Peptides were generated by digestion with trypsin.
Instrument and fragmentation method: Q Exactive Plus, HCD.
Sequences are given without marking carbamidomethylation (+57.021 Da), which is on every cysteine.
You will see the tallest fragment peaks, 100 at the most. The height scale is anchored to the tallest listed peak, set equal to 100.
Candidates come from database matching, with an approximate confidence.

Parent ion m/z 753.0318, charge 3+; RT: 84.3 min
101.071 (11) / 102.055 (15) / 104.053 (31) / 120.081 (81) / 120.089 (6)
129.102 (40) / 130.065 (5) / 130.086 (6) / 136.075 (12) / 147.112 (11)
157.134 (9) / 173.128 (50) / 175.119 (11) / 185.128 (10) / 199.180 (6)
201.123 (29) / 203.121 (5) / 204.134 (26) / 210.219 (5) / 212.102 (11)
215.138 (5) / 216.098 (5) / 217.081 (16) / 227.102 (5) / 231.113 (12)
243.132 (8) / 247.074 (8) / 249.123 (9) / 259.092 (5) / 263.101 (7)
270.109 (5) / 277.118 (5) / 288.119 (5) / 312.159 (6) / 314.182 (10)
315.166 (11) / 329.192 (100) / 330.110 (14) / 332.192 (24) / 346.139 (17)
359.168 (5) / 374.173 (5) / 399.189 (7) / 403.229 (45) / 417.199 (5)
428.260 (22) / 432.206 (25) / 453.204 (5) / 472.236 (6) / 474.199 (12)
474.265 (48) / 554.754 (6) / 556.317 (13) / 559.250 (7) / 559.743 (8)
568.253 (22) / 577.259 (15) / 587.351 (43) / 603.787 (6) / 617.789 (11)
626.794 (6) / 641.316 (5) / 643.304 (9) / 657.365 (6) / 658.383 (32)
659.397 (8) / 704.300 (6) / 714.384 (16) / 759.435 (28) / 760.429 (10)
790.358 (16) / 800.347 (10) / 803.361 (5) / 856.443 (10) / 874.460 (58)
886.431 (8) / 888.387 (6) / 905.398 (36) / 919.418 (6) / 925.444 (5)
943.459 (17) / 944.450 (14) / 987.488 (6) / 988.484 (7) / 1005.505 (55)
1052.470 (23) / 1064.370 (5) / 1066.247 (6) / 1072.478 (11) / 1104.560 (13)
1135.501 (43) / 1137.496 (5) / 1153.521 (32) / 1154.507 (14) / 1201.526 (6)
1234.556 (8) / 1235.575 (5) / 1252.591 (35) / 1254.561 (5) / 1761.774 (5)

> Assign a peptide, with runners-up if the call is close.
KSTDPNFDFTVMDTALAAQGK, probability 99%

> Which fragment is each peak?
101.07 is Q immonium | 104.05 is M immonium | 120.08 is F immonium | 129.10 is y1-H2O | 130.09 is y1-NH3 | 147.11 is y1 | 157.13 is AL-CO internal | 173.13 is TV-CO internal | 185.13 is AL internal | 201.12 is TV internal | 204.13 is y2 | 212.10 is PN internal | 217.08 is TD internal | 231.11 is FT-H2O internal | 247.07 is MD internal | 249.12 is FT internal | 263.10 is FD internal | 270.11 is DTA-H2O internal | 288.12 is DTA internal | 314.18 is y3-H2O | 315.17 is y3-NH3 | 332.19 is y3 | 346.14 is VMD internal | 359.17 is PNF internal | 403.23 is y4 | 432.21 is b4 | 453.20 is b8++ | 474.20 is DPNF internal | 474.27 is y5 | 568.25 is b10-H2O++ | 577.26 is b10++ | 587.35 is y6 | 617.79 is b11-H2O++ | 626.79 is b11++ | 643.30 is b6 | 658.38 is y7 | 759.44 is y8 | 800.35 is b14++ | 856.44 is y9-H2O | 874.46 is y9 | 905.40 is b8 | 919.42 is b17-NH3++ | 987.49 is y10-H2O | 988.48 is y10-NH3 | 1005.51 is y10 | 1052.47 is b9 | 1104.56 is y11 | 1135.50 is b10-H2O | 1153.52 is b10 | 1234.56 is b11-H2O | 1252.59 is b11

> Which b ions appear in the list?
b4, b6, b8, b9, b10, b11 and b14.

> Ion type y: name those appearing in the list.
y1, y2, y3, y4, y5, y6, y7, y8, y9, y10 and y11.

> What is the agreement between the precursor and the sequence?
Error +0.1 ppm vs. calculated m/z 753.0317.

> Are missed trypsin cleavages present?
The missed-cleavage count is 1, with no cut after K1.